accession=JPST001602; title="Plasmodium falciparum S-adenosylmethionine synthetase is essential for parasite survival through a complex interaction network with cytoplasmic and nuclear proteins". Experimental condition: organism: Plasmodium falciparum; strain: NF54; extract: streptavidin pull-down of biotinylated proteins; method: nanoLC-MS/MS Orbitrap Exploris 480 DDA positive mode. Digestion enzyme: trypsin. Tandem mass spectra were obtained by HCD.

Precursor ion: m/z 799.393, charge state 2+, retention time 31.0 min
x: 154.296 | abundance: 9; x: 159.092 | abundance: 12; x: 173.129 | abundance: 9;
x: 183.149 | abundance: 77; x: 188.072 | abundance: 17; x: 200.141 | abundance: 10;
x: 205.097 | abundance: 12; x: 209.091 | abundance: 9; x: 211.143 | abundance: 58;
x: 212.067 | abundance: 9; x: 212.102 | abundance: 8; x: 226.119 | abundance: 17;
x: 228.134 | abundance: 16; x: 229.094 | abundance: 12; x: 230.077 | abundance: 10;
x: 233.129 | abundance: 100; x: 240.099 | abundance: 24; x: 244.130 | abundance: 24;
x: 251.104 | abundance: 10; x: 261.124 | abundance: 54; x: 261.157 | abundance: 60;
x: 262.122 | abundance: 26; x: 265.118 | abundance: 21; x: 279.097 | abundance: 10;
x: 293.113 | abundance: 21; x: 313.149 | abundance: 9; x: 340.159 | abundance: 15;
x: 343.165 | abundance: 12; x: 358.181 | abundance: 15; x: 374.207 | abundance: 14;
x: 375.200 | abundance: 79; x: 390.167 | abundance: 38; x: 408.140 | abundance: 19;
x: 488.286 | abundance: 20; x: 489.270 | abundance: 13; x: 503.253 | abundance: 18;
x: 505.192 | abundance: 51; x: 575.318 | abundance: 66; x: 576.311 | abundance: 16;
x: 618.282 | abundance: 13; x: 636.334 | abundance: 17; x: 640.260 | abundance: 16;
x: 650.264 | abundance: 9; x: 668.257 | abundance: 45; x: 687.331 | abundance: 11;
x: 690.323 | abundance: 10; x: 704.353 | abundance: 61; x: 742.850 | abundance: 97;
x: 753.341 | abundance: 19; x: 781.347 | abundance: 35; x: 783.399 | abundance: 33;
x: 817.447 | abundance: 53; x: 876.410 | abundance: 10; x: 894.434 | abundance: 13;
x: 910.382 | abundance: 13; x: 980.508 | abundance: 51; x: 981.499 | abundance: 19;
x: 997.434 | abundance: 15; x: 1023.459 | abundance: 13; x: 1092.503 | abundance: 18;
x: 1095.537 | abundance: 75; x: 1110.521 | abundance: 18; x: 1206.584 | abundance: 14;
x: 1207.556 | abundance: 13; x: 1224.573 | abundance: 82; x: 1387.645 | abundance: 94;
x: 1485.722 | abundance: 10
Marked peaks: 261.157 = y2 | 375.200 = y3 | 488.286 = y4 | 575.318 = y5 | 704.353 = y6 | 817.447 = y7 | 980.508 = y8 | 1095.537 = y9 | 1224.573 = y10 | 1387.645 = y11 | 742.850 = y12^2 | 211.143 = b2 | 374.207 = b3 | 503.253 = b4 | 618.282 = b5 | 781.347 = b6 | 894.434 = b7 | 1023.459 = b8 | 1110.521 = b9 | 244.130 = y2-17 | 687.331 = y6-17 | 1206.584 = y10-18 | 1207.556 = y10-17 | 876.410 = b7-18 | 1092.503 = b9-18 | 183.149 = a2 | 200.141 = internal IN-28 | 228.134 = internal IN | 229.094 = internal NN | 233.129 = internal PY-28 | 251.104 = internal DY-28 | 261.124 = internal PY | 265.118 = internal YE-28 | 279.097 = internal DY | 293.113 = internal YE | 390.167 = internal PYE | 408.140 = internal YED | 505.192 = internal PYED | 668.257 = internal PYEDY
Shortlist:
* LPYEDYIESINNK 99%
Elemental formula: C72H108N16O25
Calculated monoisotopic mass: 1596.7672 Da
Explained intensity: 79%
Backbone bonds with an ion: 11 of 12
Observed mass: 1596.771 Da